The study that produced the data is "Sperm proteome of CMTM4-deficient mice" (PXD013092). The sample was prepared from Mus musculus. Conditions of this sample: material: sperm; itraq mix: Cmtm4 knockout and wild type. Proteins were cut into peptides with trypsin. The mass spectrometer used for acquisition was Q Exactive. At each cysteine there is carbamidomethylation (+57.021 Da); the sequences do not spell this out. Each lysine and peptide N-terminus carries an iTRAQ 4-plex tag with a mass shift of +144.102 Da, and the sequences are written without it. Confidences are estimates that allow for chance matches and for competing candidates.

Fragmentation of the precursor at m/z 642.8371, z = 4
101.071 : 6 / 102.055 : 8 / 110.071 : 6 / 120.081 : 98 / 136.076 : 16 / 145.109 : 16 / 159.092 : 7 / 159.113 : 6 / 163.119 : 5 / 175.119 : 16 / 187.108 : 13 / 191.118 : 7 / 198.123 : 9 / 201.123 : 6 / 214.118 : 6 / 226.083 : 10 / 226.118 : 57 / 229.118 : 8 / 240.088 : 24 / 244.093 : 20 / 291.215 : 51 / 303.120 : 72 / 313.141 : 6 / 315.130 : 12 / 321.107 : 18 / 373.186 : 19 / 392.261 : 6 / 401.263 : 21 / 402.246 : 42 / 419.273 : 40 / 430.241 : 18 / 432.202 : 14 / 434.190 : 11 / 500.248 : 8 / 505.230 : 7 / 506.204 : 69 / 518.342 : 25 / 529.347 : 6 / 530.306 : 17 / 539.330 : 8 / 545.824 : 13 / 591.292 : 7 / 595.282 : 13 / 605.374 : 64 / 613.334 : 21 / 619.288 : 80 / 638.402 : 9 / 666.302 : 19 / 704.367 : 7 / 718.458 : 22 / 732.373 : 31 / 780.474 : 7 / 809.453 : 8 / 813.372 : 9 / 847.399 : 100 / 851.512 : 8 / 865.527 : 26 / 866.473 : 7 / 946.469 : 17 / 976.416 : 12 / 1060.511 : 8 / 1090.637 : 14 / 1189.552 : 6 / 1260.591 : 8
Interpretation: DMDLIDVNEAFAPQFLSVQK
Estimated probability: 99%
Molecular formula: C110[13C]6H182N26[15N]2O35S; Monoisotopic mass: 2567.3185 Da; Matched intensity: 70%; Bonds covered: 15 of 19; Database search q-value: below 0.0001; Source protein: 3-ketoacyl-CoA thiolase, mitochondrial (Acaa2, Q8BWT1); Location: 313-332
Annotated peaks: 101.07 = Imm-Q; 102.06 = Imm-E; 120.08 = Imm-F; 145.11 = whole tag; 159.11 = int. SV-CO; 187.11 = int. SV; 198.12 = int. PQ-CO; 201.12 = int. LS; 214.12 = int. VN; 226.08 = int. NE-H2O; 226.12 = int. PQ; 229.12 = int. DL; 244.09 = int. NE; 291.22 = y1; 315.13 = int. NEA; 373.19 = int. PQF; 401.26 = y2-H2O; 402.25 = y2-NH3; 419.27 = y2; 506.20 = b3; 518.34 = y3; 545.82 = y8(2+); 591.29 = a4; 605.37 = y4; 619.29 = b4; 718.46 = y5; 732.37 = b5; 847.40 = b6; 865.53 = y6; 946.47 = b7; 1060.51 = b8; 1090.64 = y8; 1189.55 = b9; 1260.59 = b10